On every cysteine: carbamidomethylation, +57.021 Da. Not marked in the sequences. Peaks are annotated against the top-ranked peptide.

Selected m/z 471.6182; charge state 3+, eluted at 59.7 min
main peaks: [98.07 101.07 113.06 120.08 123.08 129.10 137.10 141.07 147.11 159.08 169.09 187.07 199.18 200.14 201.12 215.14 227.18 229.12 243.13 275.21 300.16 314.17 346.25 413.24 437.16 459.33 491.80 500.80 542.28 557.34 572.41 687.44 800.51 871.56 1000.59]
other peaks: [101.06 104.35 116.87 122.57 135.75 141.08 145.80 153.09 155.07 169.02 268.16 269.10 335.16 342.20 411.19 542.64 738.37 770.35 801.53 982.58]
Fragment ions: 129.10 y1-H2O; 147.11 y1; 159.08 a2; 187.07 b2; 199.18 int. LL-CO; 200.14 int. AK; 201.12 int. DL-CO; 215.14 int. LE-CO; 227.18 int. LL; 229.12 int. DL; 243.13 int. LE; 275.21 y2; 300.16 b3; 314.17 int. LEA; 342.20 int. DLL; 346.25 y3; 413.24 b4; 459.33 y4; 491.80 y9-H2O 2+; 500.80 y9 2+; 542.28 b5; 557.34 y10 2+; 572.41 y5; 687.44 y6; 800.51 y7; 871.56 y8; 982.58 y9-H2O; 1000.59 y9
Possible peptides:
#1 ADLLEALDLIAKK: 0.99
Calculated mass: 1411.8286 Da | Mass error: +2.9 ppm | Matched intensity: 64% | Backbone bonds with an ion: 11 of 12 | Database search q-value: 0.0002 | From protein: GroES-like protein (ANACAC_00863, B0MBD6) | Taxon: Anaerostipes caccae

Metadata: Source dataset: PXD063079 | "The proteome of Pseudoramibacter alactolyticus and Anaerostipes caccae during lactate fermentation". The study covers Anaerostipes caccae and Pseudoramibacter alactolyticus. Recorded for this sample: material: cells; time: mid-exponential phase. Enzyme: trypsin. Fragmentation: HCD; instrument: Q Exactive.